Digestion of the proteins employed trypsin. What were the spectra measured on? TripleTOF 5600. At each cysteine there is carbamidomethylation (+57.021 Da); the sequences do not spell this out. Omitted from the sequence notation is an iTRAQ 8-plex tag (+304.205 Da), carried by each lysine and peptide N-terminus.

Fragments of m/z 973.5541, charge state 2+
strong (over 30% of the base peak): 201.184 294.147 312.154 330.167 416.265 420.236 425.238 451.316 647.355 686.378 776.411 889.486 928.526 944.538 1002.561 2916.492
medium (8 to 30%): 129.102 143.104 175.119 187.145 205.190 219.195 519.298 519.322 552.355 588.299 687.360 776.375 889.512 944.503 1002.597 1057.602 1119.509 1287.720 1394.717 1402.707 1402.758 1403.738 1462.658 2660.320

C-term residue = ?
Lysine, symbol K.

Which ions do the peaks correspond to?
{"y1 +K": 451.316, "y2 +T": 552.355, "y5 +TQY": 944.538, "y6 +L": 1057.602, "b1 +D": 420.236, "b2 +V": 519.298, "b3 +Q": 647.355, "b4 +E": 776.411, "b5 +L": 889.486, "b6 +L": 1002.561, "b9 +TQY": 1394.717}

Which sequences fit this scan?
DVQELLTQYTK
Probability: 0.99

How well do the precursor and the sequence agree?
Expected m/z 973.5564; deviation -2.3 ppm.

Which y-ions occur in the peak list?
y1, y2, y5 and y6.

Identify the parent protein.
Signal recognition particle 54 kDa protein (SRP54, A0ABI7X0U8), residues 438 to 448.

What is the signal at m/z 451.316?
m/z 451.316: y1, the last residue (K), charge 1+.